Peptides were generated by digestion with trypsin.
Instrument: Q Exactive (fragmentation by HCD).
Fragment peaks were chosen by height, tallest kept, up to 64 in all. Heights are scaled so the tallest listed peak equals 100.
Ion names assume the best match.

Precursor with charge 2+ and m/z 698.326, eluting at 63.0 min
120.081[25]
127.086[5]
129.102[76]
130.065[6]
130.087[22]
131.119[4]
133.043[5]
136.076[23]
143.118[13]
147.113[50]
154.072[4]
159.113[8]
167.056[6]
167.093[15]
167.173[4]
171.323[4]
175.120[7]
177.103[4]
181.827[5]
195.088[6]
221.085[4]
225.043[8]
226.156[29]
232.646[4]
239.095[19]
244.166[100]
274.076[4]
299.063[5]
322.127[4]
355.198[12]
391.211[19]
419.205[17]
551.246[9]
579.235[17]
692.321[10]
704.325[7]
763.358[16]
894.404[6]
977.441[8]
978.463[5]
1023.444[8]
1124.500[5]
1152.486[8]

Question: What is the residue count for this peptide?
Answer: 12 residues.

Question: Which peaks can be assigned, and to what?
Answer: 147.11 [y1+], 244.17 [y2+], 704.33 [y6+], 977.44 [y8+], 419.21 [b4+], 579.24 [b5+], 692.32 [b6+], 763.36 [b7+], 894.40 [b8+], 1023.44 [b9+], 1152.49 [b10+], 129.10 [y1-H2O+], 130.09 [y1-NH3+], 226.16 [y2-H2O+], 355.20 [y3-H2O+], 391.21 [a4+], 167.09 [GH-CO internal], 195.09 [GH internal], 133.04 [imm(C(cam))]

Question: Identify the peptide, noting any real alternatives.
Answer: [Gln->pyro-Glu]-QLGHC[Carbamidomethyl]LAMEEPK (0.99)

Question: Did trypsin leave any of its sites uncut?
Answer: Count: 0.